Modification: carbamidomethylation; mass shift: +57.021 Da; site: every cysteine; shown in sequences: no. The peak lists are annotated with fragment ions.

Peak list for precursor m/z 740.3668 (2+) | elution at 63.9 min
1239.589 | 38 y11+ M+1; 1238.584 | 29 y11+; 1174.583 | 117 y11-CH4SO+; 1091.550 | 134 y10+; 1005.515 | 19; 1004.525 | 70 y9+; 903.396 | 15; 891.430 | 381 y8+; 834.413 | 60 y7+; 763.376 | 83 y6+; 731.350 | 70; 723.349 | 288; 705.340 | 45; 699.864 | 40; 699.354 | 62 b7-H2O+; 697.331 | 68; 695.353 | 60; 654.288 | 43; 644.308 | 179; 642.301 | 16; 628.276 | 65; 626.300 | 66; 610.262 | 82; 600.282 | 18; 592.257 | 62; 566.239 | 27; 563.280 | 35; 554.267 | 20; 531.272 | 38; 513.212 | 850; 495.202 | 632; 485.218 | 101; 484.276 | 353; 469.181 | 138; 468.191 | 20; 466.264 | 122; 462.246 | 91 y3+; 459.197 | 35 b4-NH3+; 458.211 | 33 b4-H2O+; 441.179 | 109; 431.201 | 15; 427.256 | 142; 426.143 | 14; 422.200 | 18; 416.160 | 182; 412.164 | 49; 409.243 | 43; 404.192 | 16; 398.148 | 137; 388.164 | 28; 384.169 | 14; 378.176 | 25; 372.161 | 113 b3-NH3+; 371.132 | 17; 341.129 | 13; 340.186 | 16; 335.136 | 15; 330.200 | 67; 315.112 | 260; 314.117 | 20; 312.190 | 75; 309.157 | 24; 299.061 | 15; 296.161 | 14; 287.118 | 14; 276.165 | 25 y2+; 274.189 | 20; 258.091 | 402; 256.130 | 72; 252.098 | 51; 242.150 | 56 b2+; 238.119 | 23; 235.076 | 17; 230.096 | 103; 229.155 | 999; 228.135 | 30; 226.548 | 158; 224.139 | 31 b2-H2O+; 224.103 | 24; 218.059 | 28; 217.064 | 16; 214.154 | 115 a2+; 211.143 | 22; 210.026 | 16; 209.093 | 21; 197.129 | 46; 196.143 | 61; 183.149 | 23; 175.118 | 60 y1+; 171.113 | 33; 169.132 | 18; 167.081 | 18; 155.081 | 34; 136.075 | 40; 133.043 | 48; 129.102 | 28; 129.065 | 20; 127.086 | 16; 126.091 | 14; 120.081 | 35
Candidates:
1) QIM(ox)SIGASVDWTR | 99%
Formula: C63H102N18O21S
Error: +0.2 ppm
Explained intensity: 17%
Bond coverage: 9 of 12
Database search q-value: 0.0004
Protein match: Valine--tRNA ligase (valS, A0ABX5QU96)
Location: 127-139
Taxon: Fervidobacterium changbaicum
Neutral mass: 1478.719 Da
Residues the ladder does not order: Q1-I2, S8-D10

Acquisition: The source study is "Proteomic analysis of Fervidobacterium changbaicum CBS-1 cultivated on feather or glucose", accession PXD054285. Species: Fervidobacterium changbaicum. The sample: strain: CBS-1; genome: CP026721. Digestion enzyme: trypsin. Data were collected on Orbitrap Exploris 480.